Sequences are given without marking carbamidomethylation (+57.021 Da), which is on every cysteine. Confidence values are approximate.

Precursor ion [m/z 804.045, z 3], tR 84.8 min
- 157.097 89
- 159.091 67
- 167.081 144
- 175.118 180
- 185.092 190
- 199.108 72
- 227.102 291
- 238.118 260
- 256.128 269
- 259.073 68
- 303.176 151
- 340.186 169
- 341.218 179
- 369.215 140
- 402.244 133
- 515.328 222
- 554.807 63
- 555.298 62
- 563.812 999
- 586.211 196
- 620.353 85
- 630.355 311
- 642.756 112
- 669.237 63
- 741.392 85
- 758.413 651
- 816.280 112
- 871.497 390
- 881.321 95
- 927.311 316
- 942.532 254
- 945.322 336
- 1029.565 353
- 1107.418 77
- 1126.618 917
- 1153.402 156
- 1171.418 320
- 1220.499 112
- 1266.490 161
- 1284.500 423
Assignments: [(175.118, "y1 +R"), (303.176, "y2 +Q"), (402.244, "y3 +V"), (515.328, "y4 +L"), (630.355, "y5 +D"), (758.413, "y6 +Q"), (871.497, "y7 +I"), (942.532, "y8 +A"), (1029.565, "y9 +S"), (1126.618, "y10 +P"), (563.812, "y10^2"), (620.353, "y11^2 +L"), (816.280, "b7"), (945.322, "b8 +E"), (1171.418, "b10 +PE"), (586.211, "b10^2"), (1284.500, "b11 +L"), (642.756, "b11^2"), (741.392, "y6-NH3"), (554.807, "y10-H2O^2"), (555.298, "y10-NH3^2"), (259.073, "b2-H2O"), (881.321, "b8-CH4SO"), (927.311, "b8-H2O"), (1107.418, "b10-CH4SO"), (1153.402, "b10-H2O"), (1220.499, "b11-CH4SO"), (1266.490, "b11-H2O"), (157.097, "internal-PS-CO"), (167.081, "internal-PS-H2O"), (185.092, "internal-PS"), (199.108, "internal-EP-CO"), (227.102, "internal-EP"), (238.118, "internal-PSA-H2O"), (256.128, "internal-PSA"), (340.186, "internal-PEL"), (341.218, "internal-LVQ"), (369.215, "internal-LPSA")]
Likeliest peptide: EM(+15.99)DSAHEEPELPSAIQDLVQR (firm)
Cleavages seen: 13 of 20; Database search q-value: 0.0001; Measured neutral mass: 2409.113 Da; Order taken from the database: E1-E7, P9-E10

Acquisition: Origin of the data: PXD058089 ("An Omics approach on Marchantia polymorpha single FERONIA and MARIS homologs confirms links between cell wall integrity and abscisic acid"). Material from Marchantia polymorpha was analysed. Experimental condition: run type: fraction series; material: thallus with rhizoids; pooled conditions: Tak-1, Tak-2, Mpfer-1, Mpmri-1; extract: strong cation exchange fractionation; fraction: SCX fraction 6. Proteins were proteolysed with trypsin. Setup: Q Exactive Plus, HCD.